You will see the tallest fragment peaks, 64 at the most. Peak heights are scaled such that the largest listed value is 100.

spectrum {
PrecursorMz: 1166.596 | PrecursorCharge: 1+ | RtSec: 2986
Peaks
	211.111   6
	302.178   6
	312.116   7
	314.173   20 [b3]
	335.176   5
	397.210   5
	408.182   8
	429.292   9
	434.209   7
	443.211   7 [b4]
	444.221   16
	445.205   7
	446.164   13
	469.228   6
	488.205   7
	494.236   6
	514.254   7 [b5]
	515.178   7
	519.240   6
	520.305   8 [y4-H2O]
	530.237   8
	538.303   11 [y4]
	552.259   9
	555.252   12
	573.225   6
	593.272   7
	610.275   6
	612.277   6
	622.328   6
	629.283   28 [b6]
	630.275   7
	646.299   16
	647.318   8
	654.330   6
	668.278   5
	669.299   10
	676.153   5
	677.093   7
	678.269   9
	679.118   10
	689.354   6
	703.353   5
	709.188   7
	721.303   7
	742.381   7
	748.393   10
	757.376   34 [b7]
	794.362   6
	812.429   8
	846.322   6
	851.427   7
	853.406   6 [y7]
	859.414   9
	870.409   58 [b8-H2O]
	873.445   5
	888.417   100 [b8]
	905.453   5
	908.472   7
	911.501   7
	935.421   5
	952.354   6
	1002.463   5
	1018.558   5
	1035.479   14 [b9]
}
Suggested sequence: ALEEADKMFL
P(correct): 99%
Theoretical neutral mass: 1165.5689 Da
Matched intensity: 43%
Bonds covered: 7 of 9
Source protein: EP300-interacting inhibitor of differentiation 1 (EID1, Q9Y6B2)
Organism: Homo sapiens
Neutral mass: 1165.589 Da

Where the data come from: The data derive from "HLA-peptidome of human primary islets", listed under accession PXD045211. Material from Homo sapiens was analysed. Sample conditions: material: pancreatic islets; clinical group: non-diabetic donor; treatment: none (untreated); extract: HLA class I-bound peptides (W6/32 immunoprecipitation). Digestion protocol: none (no protease). Acquired on timsTOF SCP.